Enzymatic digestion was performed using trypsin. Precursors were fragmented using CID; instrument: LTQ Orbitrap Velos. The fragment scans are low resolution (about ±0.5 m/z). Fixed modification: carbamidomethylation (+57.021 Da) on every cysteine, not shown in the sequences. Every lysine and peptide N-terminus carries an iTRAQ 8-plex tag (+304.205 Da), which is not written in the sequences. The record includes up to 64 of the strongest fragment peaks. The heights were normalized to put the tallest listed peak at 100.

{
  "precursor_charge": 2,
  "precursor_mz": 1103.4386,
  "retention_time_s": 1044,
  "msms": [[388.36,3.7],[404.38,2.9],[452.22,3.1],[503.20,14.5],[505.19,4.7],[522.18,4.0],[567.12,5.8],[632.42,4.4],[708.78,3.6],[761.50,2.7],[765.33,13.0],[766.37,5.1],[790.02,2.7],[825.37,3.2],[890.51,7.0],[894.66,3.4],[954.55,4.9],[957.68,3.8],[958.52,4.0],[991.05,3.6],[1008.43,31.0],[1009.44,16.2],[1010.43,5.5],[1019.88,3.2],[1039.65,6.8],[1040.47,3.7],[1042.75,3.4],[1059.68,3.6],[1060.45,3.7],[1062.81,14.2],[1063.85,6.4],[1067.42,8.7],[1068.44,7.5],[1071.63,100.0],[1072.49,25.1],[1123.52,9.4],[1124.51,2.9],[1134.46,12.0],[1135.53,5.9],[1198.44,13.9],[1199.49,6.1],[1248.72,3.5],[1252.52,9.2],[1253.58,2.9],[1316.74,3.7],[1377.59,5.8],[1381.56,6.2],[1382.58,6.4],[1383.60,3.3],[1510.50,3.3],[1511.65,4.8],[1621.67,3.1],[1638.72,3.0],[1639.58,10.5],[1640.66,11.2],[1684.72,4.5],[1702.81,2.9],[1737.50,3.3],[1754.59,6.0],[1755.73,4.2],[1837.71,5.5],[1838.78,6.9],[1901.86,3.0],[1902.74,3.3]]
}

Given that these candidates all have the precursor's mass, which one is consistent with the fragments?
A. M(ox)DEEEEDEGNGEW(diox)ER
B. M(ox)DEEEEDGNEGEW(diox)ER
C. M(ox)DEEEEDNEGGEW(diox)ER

Best fit: C

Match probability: 0.90
What each peak is: 522.18: y3; 765.33: y6; 1008.43: y8; 1123.52: y9; 1252.52: y10; 1381.56: y11; 1510.50: y12; 1639.58: y13; 1754.59: y14; 452.22: b1; 825.37: b4; 954.55: b5; 1198.44: b7; 1684.72: b12; 1902.74: b13; 505.19: y3-NH3; 1621.67: y13-H2O; 766.37: y6 isotope; 1009.44: y8 isotope; 1124.51: y9 isotope; 1199.49: b7 isotope; 1253.58: y10 isotope; 1382.58: y11 isotope; 1640.66: y13 isotope; 1755.73: y14 isotope